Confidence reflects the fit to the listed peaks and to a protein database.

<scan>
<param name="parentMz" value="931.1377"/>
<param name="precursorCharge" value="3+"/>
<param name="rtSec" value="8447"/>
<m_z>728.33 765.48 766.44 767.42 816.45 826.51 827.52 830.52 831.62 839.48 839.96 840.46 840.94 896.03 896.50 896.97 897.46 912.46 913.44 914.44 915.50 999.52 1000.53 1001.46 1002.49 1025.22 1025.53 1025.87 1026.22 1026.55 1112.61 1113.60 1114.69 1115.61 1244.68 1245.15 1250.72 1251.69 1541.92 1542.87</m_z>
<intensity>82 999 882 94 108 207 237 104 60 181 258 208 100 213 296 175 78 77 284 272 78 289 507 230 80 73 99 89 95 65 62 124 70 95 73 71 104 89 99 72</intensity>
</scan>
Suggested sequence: [iTRAQ8plex]-EQQN[Deamidated]AFYEILHLPN[Deamidated]LNEEQR
Match probability: 10%
Not ruled out: [iTRAQ8plex]-EQQ[Deamidated]NAFYEILHLPN[Deamidated]LNEEQR (prob. 10%); [iTRAQ8plex]-EQ[Deamidated]QNAFYEILHLPN[Deamidated]LNEEQR (prob. 5%); [iTRAQ8plex]-EQQN[Deamidated]AFYEILHLPNLNEEQR selected as M+1 (prob. 5%)
Peak labels (best match): 1000.53 is y8, 896.50 is b12++, 839.96 is b11++, 1001.46 is y8 13C, 1113.60 is y9, 1250.72 is y10, 1541.92 is b10, 1115.61 is y18++, 1251.69 is y10 13C, 1542.87 is b10 13C, 1245.15 is b18++, 1114.69 is y9 13C

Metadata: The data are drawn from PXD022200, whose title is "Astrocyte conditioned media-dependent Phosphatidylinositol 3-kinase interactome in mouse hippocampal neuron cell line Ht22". The sample was taken from Mus musculus. The sample: strain: Ht22; material: cells; extract: PI3K p85 immunoprecipitate; mixed channels: astrocyte conditioned media x3, cell-free media x3, blocking-peptide negative control. The peptides come from proteins digested with trypsin. The mass spectrometer used was Orbitrap Fusion, with CID as the fragmentation method. Expect fragment mass errors of up to 0.5 m/z.